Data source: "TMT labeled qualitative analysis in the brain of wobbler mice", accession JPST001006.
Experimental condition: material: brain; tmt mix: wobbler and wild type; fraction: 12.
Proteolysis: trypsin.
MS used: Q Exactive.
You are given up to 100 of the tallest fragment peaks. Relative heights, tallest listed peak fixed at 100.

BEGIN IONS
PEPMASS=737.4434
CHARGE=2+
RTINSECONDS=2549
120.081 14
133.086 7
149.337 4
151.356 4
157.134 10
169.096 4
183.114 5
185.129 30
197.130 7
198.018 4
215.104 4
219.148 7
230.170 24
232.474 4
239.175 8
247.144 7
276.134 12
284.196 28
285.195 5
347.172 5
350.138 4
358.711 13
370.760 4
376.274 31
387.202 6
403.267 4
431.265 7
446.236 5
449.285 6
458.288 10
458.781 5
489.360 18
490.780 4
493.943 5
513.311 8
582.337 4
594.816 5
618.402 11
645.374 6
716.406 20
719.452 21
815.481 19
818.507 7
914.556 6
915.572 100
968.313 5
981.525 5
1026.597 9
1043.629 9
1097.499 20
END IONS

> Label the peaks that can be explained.
y1	376.274
y2	489.360
y3	618.402
y4	719.452
y6	915.572
y6^2	458.288
y7	1043.629
b2	185.129
b3	284.196
b4	431.265
y6-H2O^2	449.285
y7-NH3	1026.597
y7-H2O^2	513.311
a2	157.134
a4	403.267
PV internal	197.130
VF-CO internal	219.148
VF internal	247.144
FQ internal	276.134
imm F	120.081
tag ion	230.170

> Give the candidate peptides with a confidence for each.
* ALVFQPVTELK(tmt) (confidence 0.99)

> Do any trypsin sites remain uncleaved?
No, none.